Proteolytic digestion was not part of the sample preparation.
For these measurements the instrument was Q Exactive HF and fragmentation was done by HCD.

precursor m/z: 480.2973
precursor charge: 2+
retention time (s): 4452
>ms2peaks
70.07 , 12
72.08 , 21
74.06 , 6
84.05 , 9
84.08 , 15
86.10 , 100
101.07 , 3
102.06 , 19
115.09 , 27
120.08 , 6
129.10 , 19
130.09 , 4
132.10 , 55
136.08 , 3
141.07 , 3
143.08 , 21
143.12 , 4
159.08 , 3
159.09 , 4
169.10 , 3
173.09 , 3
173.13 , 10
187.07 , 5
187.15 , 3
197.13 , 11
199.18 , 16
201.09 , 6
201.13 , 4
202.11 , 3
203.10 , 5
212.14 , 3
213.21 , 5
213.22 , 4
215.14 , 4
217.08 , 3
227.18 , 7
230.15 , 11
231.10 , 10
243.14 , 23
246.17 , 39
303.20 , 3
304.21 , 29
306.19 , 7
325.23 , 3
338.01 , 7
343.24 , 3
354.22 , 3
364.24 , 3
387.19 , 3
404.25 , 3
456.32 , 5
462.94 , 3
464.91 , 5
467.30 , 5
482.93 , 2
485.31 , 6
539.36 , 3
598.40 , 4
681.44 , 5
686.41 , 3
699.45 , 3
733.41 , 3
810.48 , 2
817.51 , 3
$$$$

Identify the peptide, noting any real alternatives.
AATKILTEL (99%)

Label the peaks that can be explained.
T immonium: 74.06
E-H2O immonium: 84.05
K-NH3 immonium: 84.08
L/I immonium: 86.10
E immonium: 102.06
a2: 115.09
y1: 132.10
b2: 143.08
int(AT): 173.09
int(LT-CO): 187.15
int(LT-H2O): 197.13
int(IL-CO): 199.18
int(TE-CO): 203.10
int(TK-H2O): 212.14
int(LT): 215.14
int(IL): 227.18
int(TK): 230.15
int(TE): 231.10
y2-H2O: 243.14
int(TKI-H2O): 325.23
int(TKI): 343.24
b4-H2O: 354.22
int(TKIL): 456.32
b5-H2O: 467.30
b5: 485.31
b6: 598.40
b7-H2O: 681.44
b7: 699.45
b8-H2O: 810.48
y7: 817.51

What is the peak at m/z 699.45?
m/z 699.45, ion b7, the first 7 residues (AATKILT), charge 1+.

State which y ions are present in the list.
y1 and y7.